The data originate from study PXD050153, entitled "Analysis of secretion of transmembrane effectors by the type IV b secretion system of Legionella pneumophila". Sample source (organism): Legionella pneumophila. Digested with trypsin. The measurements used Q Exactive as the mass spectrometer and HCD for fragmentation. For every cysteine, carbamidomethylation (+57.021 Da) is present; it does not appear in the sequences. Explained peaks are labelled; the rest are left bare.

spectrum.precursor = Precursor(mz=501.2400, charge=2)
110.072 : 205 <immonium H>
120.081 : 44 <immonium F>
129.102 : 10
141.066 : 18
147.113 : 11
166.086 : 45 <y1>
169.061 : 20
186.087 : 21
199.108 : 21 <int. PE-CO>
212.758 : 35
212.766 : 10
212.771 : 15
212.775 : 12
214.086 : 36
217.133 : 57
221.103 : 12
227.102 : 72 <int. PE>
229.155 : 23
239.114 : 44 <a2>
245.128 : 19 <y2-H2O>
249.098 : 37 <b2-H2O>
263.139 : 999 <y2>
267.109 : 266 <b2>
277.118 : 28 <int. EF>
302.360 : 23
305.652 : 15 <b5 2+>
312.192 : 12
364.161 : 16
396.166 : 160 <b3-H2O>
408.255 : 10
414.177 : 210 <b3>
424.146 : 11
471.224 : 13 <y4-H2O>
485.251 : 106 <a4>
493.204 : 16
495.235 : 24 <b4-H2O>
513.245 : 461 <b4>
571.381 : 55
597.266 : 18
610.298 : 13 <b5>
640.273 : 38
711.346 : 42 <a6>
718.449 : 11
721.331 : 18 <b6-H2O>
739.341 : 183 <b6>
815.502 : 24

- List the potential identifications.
  HEFVPEPF
Confidence: confident
Other possibilities: none found

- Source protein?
  Protein-L-isoaspartate O-methyltransferase (pcm, A0A378K231), residues 42 to 49; it is shared, with other genes numbering 2.

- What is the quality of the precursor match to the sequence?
  0.0 ppm, based on a calculated m/z of 501.2400.

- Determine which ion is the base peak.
  The identity of the m/z 263.139 peak is y2: the last 2 residues (PF), charge 1+.